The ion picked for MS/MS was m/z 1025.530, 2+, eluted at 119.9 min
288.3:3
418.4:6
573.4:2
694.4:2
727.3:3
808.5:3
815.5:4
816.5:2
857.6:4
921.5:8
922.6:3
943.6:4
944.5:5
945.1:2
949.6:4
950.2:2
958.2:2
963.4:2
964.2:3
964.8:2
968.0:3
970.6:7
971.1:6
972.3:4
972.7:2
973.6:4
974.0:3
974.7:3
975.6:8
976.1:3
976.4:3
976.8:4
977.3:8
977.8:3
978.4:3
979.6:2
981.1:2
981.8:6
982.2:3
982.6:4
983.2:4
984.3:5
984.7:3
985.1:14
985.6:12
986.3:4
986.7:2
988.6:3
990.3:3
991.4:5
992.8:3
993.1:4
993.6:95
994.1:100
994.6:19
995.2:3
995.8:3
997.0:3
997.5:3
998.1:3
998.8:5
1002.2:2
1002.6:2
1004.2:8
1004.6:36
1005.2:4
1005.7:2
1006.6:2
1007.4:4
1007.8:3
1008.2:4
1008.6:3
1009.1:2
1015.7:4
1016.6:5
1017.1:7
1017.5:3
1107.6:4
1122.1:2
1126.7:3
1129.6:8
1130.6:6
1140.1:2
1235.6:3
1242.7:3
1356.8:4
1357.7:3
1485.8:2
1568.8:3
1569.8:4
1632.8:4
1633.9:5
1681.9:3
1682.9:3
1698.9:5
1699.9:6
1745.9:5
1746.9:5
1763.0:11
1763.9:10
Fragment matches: 288.3: y2 | 573.4: y5 | 815.5: y7 | 943.6: y8 | 1129.6: y9 | 1242.7: y10 | 1356.8: y11 | 1485.8: y12 | 1632.8: y13 | 418.4: b1 | 694.4: b3 | 808.5: b4 | 921.5: b5 | 1107.6: b6 | 1235.6: b7 | 1763.0: b12 | 1745.9: b12-NH3 | 816.5: y7 isotope | 922.6: b5 isotope | 1130.6: y9 isotope | 1357.7: y11 isotope | 1746.9: b12-NH3 isotope | 1763.9: b12 isotope
What it could be:
- [iTRAQ8plex]-IM[Oxidation]ENIWQNQGLDLR [0.90]
Mods: an iTRAQ 8-plex tag on the N-terminus and oxidation on M2; Calculated mass: 2049.0620 Da; Bonds covered: 9 of 13; Protein match: Phosphatidylinositol 4,5-bisphosphate 3-kinase catalytic subunit alpha isoform (Pik3ca, P42337); Position in protein: 819-832; Species: Mus musculus

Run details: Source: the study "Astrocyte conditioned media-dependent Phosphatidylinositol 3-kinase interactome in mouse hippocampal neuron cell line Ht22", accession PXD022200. The sample was prepared from Mus musculus. Recorded for this sample: strain: Ht22; material: cells; extract: PI3K p85 immunoprecipitate; mixed channels: astrocyte conditioned media x3, cell-free media x3, blocking-peptide negative control. The protein sample was treated with trypsin for digestion. Fragmentation: CID; instrument: Orbitrap Fusion. Fragment masses are of low resolution, good to about 0.5 m/z.